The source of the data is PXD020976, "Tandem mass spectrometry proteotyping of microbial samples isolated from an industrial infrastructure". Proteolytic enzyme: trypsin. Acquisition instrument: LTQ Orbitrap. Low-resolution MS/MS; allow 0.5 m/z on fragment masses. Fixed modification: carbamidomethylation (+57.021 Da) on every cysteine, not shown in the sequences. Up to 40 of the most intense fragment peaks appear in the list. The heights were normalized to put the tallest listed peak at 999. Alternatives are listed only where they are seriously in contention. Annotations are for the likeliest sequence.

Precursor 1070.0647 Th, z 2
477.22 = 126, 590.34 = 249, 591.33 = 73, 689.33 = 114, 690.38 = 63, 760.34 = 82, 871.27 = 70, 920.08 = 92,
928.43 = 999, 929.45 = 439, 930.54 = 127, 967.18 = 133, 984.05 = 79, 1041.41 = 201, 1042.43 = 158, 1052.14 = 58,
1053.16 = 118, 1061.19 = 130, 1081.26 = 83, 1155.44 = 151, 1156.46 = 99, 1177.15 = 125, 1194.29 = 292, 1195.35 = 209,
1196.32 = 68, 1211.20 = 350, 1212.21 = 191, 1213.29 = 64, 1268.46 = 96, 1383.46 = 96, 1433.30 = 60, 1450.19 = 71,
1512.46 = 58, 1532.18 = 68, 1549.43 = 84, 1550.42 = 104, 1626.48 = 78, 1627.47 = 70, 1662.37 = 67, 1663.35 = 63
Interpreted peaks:
928.43	y9
929.45	y9 iso1
1211.20	b10
1194.29	b10-NH3
590.34	y5
1195.35	b10-NH3 iso1
1041.41	y10
1212.21	b10 iso1
1042.43	y10 iso1
1155.44	y11
967.18	b8-NH3
1061.19	p-H2O 2+
477.22	y4
689.33	y6
1156.46	y11 iso1
1383.46	y13
1268.46	y12
920.08	y17 2+
1549.43	b14
1081.26	b9-NH3
760.34	y7
984.05	b8
1626.48	y15
591.33	y5 iso1
871.27	b7
1627.47	y15 iso1
690.38	y6 iso1
1512.46	y14
Possible identities:
* WNVLNEDLNLPAAVLSQSR (confidence 99%)
PTMs: none | Molecular formula: C94H151N27O30 | Mass error: +1.3 ppm | Explained intensity: 83% | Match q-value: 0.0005 | Order taken from the database: W1-N2, V3-L4, P11-A12, S16-R19